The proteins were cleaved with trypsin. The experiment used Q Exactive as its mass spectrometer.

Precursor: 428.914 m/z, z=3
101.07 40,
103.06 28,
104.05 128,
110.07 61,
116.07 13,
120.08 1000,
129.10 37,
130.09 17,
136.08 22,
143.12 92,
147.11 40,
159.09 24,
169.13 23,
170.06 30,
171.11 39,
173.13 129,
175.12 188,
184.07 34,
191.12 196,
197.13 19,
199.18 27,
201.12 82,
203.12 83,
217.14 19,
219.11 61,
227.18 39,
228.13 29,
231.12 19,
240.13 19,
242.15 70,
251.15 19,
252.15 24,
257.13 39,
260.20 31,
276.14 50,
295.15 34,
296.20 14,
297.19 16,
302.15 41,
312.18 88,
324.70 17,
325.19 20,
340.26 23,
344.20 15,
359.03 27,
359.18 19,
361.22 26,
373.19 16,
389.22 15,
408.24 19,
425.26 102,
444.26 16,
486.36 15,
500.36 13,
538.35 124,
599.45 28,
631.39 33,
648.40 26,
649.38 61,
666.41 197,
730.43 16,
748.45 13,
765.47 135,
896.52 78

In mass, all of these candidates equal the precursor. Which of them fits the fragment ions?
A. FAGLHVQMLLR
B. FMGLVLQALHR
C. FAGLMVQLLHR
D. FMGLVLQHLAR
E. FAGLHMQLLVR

The answer is C.

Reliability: 99%
Identified fragments: 120.08 [imm F]; 666.41 [y5]; 191.12 [a2]; 175.12 [y1]; 765.47 [y6]; 104.05 [imm M]; 538.35 [y4]; 425.26 [y3]; 143.12 [int(GL-CO)]; 312.18 [y2]; 203.12 [int(MV-CO)]; 896.52 [y7]; 242.15 [int(QL)]; 649.38 [y5-NH3]; 219.11 [b2]; 110.07 [imm H]; 276.14 [b3]; 302.15 [int(GLM)]; 101.07 [imm Q]; 171.11 [int(GL)]; 227.18 [int(LL)]; 295.15 [y2-NH3]; 228.13 [int(VQ)]; 199.18 [int(LL-CO)]; 361.22 [a4]; 325.19 [y5-NH3++]; 231.12 [int(MV)]; 359.18 [int(MVQ)]; 408.24 [y3-NH3]; 251.15 [int(LH)]; 373.19 [int(AGLM)]; 344.20 [int(LMV)]; 389.22 [b4]; 748.45 [y6-NH3]